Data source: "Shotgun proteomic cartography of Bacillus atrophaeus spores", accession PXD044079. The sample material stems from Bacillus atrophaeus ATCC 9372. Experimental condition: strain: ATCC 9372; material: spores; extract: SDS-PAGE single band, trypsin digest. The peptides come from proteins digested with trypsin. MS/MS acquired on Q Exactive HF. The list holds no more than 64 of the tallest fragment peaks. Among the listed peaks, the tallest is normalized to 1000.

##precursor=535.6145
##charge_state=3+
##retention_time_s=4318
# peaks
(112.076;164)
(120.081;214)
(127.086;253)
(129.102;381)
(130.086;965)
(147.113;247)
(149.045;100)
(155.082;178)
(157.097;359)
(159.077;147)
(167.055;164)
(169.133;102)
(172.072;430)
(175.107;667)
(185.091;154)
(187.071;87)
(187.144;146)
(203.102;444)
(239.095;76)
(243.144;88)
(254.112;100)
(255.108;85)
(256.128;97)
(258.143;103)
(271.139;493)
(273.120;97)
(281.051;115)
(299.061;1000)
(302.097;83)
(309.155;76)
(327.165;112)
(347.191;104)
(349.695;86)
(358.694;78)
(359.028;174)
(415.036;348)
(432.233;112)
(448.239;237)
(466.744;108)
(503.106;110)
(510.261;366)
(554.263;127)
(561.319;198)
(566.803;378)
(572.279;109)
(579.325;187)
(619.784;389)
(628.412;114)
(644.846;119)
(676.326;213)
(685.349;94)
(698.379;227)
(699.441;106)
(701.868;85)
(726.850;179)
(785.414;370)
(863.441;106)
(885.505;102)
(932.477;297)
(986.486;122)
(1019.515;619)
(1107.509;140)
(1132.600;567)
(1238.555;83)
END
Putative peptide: TTNGVLSFSHLTAEK - 99%
Formula: C70H113N19O24
Backbone bonds with an ion: 11 of 14
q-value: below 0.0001
Protein match: DUF4097 domain-containing protein (BATR1942_15440, A0ABM5M1I2)
Protein positions: 210-224
Peak labels: 120.081 -> imm(F), 129.102 -> y1-H2O, 130.086 -> y1-NH3, 147.113 -> y1, 157.097 -> internal-GV, 172.072 -> internal-NG, 175.107 -> a2, 185.091 -> b2-H2O, 203.102 -> b2, 255.108 -> internal-TNG-H2O, 258.143 -> y2-H2O, 271.139 -> internal-NGV, 273.120 -> internal-TNG, 347.191 -> y3, 349.695 -> y6^2, 448.239 -> y4, 466.744 -> y8^2, 510.261 -> y9^2, 561.319 -> y5, 566.803 -> y10^2, 644.846 -> y12^2, 698.379 -> y6, 701.868 -> y13^2, 785.414 -> y7, 932.477 -> y8, 1019.515 -> y9, 1132.600 -> y10